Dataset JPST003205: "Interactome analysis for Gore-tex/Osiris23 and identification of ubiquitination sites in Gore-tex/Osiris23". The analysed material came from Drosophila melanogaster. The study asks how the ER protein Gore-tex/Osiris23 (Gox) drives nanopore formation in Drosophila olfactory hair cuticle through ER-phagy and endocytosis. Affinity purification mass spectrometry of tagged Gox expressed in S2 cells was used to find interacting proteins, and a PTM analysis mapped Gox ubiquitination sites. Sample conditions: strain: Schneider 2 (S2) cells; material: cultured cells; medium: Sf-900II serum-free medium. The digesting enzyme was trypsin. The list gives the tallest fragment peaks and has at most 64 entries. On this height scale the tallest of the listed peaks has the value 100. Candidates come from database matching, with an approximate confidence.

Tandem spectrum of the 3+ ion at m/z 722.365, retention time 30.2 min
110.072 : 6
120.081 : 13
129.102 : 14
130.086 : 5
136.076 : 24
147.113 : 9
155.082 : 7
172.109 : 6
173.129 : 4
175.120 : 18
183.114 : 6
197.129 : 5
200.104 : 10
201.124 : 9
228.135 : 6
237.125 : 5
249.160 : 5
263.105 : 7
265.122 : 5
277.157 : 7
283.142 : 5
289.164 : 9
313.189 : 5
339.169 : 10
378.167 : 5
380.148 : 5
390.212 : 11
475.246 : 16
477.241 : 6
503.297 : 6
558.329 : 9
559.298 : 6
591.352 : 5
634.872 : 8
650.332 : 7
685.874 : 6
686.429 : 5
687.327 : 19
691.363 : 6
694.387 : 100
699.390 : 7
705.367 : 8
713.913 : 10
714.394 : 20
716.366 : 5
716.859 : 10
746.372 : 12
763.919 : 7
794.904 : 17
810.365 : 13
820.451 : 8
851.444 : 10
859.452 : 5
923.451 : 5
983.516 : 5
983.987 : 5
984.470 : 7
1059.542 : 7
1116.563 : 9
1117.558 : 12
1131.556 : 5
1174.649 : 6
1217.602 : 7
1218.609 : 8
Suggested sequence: QATYLGVSQTGPFKPDHYR - firm, 99%
Chemical formula: C98H145N27O29
Bond coverage: 10 of 18
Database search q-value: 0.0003
Protein: Adenosylhomocysteinase (Ahcy, Q27580)
Protein's organism: Drosophila melanogaster
Precursor neutral mass: 2164.073 Da
Order not shown by the fragments: Q1-A2, T3-Y4, G6-V7, S8-Q9, P12-K14, P15-D16, H17-Y18
Peak assignments: 175.120 (y1), 475.246 (y3), 687.327 (y5), 1059.542 (y8), 1116.563 (y9), 1217.602 (y10), 716.859 (y12++), 794.904 (y14++), 851.444 (y15++), 200.104 (b2), 283.142 (b3-H2O), 559.298 (b5-H2O), 172.109 (a2), 716.366 (p-H2O+++), 110.072 (H immonium), 120.081 (F immonium), 136.076 (Y immonium), 1117.558 (y9 iso1), 1218.609 (y10 iso1)